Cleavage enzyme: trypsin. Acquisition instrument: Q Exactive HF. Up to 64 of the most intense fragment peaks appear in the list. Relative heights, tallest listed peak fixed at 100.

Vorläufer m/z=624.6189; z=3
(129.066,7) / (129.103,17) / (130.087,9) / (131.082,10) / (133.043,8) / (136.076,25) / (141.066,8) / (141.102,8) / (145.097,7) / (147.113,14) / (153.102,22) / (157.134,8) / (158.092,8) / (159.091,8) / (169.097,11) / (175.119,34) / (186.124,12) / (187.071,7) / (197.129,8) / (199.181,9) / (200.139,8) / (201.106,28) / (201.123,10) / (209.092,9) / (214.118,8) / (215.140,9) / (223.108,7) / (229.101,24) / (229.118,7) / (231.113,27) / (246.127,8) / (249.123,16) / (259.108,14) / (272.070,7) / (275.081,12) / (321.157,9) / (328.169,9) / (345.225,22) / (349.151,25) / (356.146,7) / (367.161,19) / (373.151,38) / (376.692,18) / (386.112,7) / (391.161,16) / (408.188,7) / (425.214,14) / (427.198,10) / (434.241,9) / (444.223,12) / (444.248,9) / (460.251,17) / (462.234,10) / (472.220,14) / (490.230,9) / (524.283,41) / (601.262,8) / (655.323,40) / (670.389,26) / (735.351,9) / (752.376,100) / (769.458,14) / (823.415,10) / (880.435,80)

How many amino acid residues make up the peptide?
The peptide has 16 residues.

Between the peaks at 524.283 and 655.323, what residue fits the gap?
The difference is 131.040, which corresponds to methionine (M), residue mass 131.040.

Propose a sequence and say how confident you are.
1) EFNVEC[+57.0215]NVGAPMVSYR: 0.99

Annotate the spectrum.
175.119  y1
425.214  y3
524.283  y4
655.323  y5
328.169  y5 2+
752.376  y6
376.692  y6 2+
823.415  y7
880.435  y8
391.161  b3
490.230  b4
158.092  y1-NH3
321.157  y2-NH3
408.188  y3-NH3
735.351  y6-NH3
259.108  b2-H2O
373.151  b3-H2O
472.220  b4-H2O
601.262  b5-H2O
249.123  a2
462.234  a4
129.066  GA internal
141.102  AP-CO internal
169.097  AP internal
186.124  NV-CO internal
201.106  PM-CO internal
201.123  VE-CO internal
214.118  NV internal
229.101  PM internal
229.118  VE internal
275.081  C[+57.0215]N internal
133.043  Imm-C(cam)
136.076  Imm-Y

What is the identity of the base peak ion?
m/z 752.376 is identified as y6, representing the last 6 residues (PMVSYR), charge 1+.

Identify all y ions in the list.
y1, y3, y4, y5, y6, y7 and y8.

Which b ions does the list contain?
b3 and b4.